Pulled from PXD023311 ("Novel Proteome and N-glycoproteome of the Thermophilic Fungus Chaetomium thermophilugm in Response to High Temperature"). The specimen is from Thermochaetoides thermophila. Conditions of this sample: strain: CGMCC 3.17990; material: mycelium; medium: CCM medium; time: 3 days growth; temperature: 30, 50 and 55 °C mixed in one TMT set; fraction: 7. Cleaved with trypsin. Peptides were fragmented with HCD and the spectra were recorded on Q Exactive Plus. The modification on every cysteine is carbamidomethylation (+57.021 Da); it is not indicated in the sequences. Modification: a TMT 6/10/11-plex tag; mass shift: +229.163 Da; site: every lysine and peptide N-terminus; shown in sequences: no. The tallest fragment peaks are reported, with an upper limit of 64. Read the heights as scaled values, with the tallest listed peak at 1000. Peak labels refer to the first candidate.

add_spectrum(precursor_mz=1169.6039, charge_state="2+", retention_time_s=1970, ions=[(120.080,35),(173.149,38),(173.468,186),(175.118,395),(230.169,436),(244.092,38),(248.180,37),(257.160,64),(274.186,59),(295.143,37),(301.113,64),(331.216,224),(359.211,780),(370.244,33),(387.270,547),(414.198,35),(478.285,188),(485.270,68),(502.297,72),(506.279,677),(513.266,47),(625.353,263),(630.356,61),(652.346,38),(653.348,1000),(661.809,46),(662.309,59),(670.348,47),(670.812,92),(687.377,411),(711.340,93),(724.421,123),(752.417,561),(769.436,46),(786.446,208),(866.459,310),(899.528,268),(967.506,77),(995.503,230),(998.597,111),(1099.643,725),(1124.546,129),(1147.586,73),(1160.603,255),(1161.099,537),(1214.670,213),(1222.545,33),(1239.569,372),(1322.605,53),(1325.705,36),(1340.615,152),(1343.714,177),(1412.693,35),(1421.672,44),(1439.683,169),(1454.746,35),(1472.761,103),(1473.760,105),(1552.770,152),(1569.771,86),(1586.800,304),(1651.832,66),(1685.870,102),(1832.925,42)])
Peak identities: 653.348 -> b3, 359.211 -> b1, 1099.643 -> y10, 506.279 -> b2, 752.417 -> b4, 387.270 -> y3, 1161.099 -> precursor-NH3++, 230.169 -> cleaved tag, 687.377 -> y6, 175.118 -> y1, 1239.569 -> b8, 866.459 -> b5, 1586.800 -> y14, 899.528 -> y8, 625.353 -> a3, 1160.603 -> precursor-H2O++, 995.503 -> b6, 331.216 -> a1, 1214.670 -> y11, 786.446 -> y7, 478.285 -> a2, 1343.714 -> y12, 1439.683 -> b10, 1340.615 -> b9, 1552.770 -> b11, 1124.546 -> b7, 724.421 -> a4, 998.597 -> y9, 1473.760 -> y13 iso1, 1472.761 -> y13, 1685.870 -> y15, 1569.771 -> y14-NH3, 967.506 -> a6, 502.297 -> y4, 485.270 -> y4-NH3, 1651.832 -> b12, 301.113 -> int GQD, 257.160 -> y2-NH3, 630.356 -> y5, 274.186 -> y2, 1322.605 -> b9-H2O, 670.348 -> y6-NH3, 1421.672 -> b10-H2O, 1832.925 -> y16, 244.092 -> int NE, 295.143 -> int FF, 1325.705 -> y12-H2O, 120.080 -> immonium F, 414.198 -> int GQDL, 1454.746 -> y13-H2O, 1222.545 -> b8-NH3, 370.244 -> y3-NH3
Candidate: EFFVNEEDTVLVGQDLVR
Estimated confidence: almost certain, 99%
Also possible: nothing close
Molecular formula: C102[13C]4H165N24[15N]O34
Matched intensity: 93%
Bond coverage: 17 of 17
From protein: dihydrolipoyllysine-residue succinyltransferase (CTHT_0048180, G0SAX9)
Protein positions: 96-113
Species: Chaetomium thermophilum
Neutral mass: 2337.193 Da